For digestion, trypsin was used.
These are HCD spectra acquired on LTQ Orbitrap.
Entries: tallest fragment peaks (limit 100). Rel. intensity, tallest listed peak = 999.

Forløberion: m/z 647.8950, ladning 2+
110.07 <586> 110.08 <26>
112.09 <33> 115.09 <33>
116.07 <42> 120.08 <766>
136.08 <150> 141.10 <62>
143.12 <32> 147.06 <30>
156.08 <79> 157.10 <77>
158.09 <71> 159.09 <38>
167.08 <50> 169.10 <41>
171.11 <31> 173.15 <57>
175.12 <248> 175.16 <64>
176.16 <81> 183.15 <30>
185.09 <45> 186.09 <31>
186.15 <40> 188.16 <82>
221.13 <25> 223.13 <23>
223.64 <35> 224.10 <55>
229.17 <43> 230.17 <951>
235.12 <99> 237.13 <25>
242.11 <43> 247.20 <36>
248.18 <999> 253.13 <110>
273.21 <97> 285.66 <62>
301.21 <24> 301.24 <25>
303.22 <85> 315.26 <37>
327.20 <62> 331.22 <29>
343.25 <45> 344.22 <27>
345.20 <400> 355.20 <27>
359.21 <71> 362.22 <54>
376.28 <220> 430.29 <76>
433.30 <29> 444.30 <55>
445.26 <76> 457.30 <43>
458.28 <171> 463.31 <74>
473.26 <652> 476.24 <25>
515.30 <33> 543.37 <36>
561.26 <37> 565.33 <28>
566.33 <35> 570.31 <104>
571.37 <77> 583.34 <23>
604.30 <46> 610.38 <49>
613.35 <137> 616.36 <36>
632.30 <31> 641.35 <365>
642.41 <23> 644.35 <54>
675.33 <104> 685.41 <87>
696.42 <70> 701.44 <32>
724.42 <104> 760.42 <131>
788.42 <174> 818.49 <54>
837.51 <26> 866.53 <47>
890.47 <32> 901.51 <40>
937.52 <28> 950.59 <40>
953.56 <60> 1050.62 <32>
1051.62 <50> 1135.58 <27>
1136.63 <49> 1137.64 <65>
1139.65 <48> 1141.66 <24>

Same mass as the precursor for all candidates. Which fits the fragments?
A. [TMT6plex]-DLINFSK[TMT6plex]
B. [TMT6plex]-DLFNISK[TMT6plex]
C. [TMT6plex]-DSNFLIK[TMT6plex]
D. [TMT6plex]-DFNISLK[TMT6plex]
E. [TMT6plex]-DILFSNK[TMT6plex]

Result: A, [TMT6plex]-DLINFSK[TMT6plex].

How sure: 0.99
Fragment assignments: 376.28 y1; 463.31 y2; 610.38 y3; 724.42 y4; 837.51 y5; 950.59 y6; 345.20 b1; 458.28 b2; 571.37 b3; 685.41 b4; 901.51 b6-18; 430.29 a2; 543.37 a3; 120.08 immonium F; 230.17 intact tag